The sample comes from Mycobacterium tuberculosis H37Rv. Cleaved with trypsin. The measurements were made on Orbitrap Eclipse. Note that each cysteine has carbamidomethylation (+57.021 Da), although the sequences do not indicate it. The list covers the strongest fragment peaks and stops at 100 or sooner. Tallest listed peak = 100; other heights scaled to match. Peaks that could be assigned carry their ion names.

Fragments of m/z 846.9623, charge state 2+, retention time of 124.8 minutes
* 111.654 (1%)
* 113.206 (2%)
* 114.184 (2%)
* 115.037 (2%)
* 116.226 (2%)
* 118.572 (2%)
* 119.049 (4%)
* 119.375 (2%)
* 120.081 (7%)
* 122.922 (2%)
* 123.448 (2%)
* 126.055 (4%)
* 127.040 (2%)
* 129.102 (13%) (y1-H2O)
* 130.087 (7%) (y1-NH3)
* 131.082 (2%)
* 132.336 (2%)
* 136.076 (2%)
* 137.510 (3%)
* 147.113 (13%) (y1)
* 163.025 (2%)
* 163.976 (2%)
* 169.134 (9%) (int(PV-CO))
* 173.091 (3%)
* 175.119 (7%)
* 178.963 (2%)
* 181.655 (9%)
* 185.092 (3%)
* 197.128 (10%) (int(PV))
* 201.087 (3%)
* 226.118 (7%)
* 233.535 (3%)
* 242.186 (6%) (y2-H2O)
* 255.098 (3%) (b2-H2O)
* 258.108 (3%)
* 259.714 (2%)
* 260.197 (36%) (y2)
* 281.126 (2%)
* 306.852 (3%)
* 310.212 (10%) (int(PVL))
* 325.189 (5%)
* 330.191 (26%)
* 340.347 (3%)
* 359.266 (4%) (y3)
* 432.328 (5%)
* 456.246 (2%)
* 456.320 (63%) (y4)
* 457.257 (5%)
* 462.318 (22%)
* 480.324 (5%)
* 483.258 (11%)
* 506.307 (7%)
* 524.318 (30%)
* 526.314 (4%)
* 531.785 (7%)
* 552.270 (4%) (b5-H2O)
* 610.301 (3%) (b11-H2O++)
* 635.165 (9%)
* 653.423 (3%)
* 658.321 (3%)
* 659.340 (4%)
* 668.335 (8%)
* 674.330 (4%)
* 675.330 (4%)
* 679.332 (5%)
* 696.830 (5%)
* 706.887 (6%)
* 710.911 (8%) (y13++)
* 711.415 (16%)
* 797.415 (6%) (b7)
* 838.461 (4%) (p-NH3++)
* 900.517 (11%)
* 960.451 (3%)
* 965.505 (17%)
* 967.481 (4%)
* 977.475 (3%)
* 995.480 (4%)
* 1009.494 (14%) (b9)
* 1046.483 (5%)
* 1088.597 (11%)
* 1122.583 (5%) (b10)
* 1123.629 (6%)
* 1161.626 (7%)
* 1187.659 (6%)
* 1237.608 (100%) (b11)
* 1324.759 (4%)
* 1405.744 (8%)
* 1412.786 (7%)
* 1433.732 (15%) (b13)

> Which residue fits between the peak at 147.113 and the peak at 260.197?
They sit 113.084 apart, and that matches leucine or isoleucine (L/I) (residue mass 113.084).

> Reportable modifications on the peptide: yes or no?
Yes. What should be reported: acetylation on the N-terminus.

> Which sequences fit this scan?
  (ac)-TEPTVARPDIDPVLK [0.99]